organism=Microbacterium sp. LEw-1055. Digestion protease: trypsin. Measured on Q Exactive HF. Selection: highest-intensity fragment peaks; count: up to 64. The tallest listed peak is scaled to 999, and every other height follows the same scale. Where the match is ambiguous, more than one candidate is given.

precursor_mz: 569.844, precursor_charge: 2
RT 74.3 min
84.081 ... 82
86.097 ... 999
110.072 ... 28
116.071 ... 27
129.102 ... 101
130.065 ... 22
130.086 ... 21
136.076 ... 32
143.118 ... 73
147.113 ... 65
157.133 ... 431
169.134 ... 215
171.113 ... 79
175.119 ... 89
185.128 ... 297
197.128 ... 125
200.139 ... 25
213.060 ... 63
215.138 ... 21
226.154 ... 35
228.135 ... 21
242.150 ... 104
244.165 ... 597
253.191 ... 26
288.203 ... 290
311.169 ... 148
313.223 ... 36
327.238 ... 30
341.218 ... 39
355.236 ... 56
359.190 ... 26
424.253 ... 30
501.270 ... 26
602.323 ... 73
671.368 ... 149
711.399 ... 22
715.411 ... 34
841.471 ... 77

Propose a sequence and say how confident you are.
- ALIGIGLAADPK - secure

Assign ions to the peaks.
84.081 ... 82 [K-17 immonium]
86.097 ... 999 [L/I immonium]
110.072 ... 28 [unknown]
116.071 ... 27 [unknown]
129.102 ... 101 [y1-18]
130.065 ... 22 [unknown]
130.086 ... 21 [y1-17]
136.076 ... 32 [unknown]
143.118 ... 73 [int. IG-28]
147.113 ... 65 [y1]
157.133 ... 431 [a2]
169.134 ... 215 [unknown]
171.113 ... 79 [int. IG]
175.119 ... 89 [unknown]
185.128 ... 297 [b2]
197.128 ... 125 [unknown]
200.139 ... 25 [unknown]
213.060 ... 63 [unknown]
215.138 ... 21 [unknown]
226.154 ... 35 [y2-18]
228.135 ... 21 [int. GIG]
242.150 ... 104 [int. GLA]
244.165 ... 597 [y2]
253.191 ... 26 [unknown]
288.203 ... 290 [unknown]
311.169 ... 148 [unknown]
313.223 ... 36 [unknown]
327.238 ... 30 [a4]
341.218 ... 39 [int. IGIG]
355.236 ... 56 [b4]
359.190 ... 26 [y3]
424.253 ... 30 [unknown]
501.270 ... 26 [y5]
602.323 ... 73 [unknown]
671.368 ... 149 [y7]
711.399 ... 22 [unknown]
715.411 ... 34 [unknown]
841.471 ... 77 [y9]
Further peaks fit a co-eluting peptide: PVNLLGAADIR, charge 2, m/z 569.83; its peaks: y1 175.119, b2 197.128, y2 288.203, b3 311.169, b4 424.253, y6 602.323, y7 715.411